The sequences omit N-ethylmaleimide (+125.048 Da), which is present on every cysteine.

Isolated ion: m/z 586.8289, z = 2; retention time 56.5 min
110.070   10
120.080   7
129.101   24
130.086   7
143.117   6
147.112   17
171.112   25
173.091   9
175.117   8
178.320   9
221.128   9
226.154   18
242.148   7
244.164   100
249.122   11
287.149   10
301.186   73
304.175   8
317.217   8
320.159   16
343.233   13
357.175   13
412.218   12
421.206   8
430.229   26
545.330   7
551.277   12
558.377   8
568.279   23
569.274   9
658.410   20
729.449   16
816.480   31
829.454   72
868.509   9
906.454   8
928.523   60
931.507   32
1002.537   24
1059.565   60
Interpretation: IGADSAIDIAVK, probability 0.99
Modifications: none; Calculated monoisotopic mass: 1171.6449 Da; Matched intensity: 35%; Bonds covered: 9 of 11; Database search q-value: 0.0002; Measured neutral mass: 1171.643 Da; Order not fixed by the main ion series: D8-I9, A10-V11
Annotated peaks:
147.112  y1
317.217  y3
545.330  y5
658.410  y6
729.449  y7
816.480  y8
931.507  y9
1002.537  y10
1059.565  y11
171.112  b2
242.148  b3
357.175  b4
129.101  y1-H2O
130.086  y1-NH3
143.117  a2

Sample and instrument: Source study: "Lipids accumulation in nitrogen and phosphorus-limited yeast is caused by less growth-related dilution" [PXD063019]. Organisms in this study: Yarrowia lipolytica and Rhodotorula toruloides. Cryomilled cells lysed in SDS, reduced, NEM-alkylated, methanol-chloroform precipitated, UPS2 spiked, LysC/trypsin digested, medium-pH reverse-phase fractionated into 24 fractions; label-free DDA on nLC-1200 with Orbitrap Fusion Lumos, 90-min gradient. Conditions of this sample: strain: IFO0880; material: cells; method: label-free data-dependent acquisition, Orbitrap Fusion Lumos. The proteins were cleaved with trypsin. Precursors were fragmented using HCD.